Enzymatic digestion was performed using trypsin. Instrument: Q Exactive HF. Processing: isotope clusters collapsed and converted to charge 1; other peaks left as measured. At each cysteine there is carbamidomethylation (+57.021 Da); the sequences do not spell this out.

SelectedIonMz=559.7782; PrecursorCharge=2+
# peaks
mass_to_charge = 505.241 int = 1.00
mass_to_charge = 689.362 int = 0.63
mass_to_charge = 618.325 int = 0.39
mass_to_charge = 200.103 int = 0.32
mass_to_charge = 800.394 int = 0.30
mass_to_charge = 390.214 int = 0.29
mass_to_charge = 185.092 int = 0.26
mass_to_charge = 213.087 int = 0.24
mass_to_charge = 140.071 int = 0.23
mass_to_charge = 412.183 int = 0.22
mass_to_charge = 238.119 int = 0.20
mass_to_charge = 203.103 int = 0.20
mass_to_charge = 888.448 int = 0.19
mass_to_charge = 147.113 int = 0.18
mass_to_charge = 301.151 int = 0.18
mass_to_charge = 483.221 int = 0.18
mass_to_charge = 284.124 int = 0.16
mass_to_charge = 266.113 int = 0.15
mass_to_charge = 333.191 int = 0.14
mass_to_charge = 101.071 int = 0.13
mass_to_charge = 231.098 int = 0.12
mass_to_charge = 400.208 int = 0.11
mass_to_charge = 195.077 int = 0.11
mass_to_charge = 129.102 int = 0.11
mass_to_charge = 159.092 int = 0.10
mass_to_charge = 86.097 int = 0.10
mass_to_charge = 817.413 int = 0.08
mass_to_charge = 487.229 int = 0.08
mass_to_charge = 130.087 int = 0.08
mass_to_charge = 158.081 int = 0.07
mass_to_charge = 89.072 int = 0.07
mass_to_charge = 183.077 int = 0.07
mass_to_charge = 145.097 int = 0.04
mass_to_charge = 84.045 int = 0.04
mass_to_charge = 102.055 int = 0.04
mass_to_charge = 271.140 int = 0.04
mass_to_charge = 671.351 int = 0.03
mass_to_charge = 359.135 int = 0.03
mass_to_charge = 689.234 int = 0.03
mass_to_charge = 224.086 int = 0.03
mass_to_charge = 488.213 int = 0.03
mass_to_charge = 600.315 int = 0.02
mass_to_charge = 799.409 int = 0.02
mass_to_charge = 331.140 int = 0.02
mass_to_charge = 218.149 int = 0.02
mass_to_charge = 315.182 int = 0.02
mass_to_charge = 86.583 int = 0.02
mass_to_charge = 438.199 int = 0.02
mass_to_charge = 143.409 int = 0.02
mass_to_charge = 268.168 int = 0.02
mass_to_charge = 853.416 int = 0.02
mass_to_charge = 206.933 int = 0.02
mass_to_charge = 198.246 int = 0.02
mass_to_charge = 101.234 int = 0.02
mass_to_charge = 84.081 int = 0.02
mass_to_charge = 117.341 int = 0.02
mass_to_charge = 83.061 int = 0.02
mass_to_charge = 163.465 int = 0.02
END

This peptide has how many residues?
10 amino acid residues.

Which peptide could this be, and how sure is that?
ETAQAIN(+0.98)GWK
ID confidence: confident

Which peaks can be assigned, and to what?
y1 (147.113), y2 (333.191), y3 (390.214), y4 (505.241), y5 (618.325), y6 (689.362), y7 (817.413), b2 (231.098), y1-H2O (129.102), y1-NH3 (130.087), y2-H2O (315.182), y4-H2O (487.229), y4-NH3 (488.213), y5-NH3^2 (301.151), y7-NH3 (800.394), b2-H2O (213.087), b3-H2O (284.124), b4-H2O (412.183), b5-H2O (483.221), a1 (102.055), a2 (203.103), internal-AQ (200.103), internal-AQA (271.140), internal-N(+0.98)GW (359.135), immonium E-H2O (84.045), immonium K-NH3 (84.081), immonium L/I (86.097), immonium Q (101.071), immonium W (159.092)

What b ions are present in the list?
b2.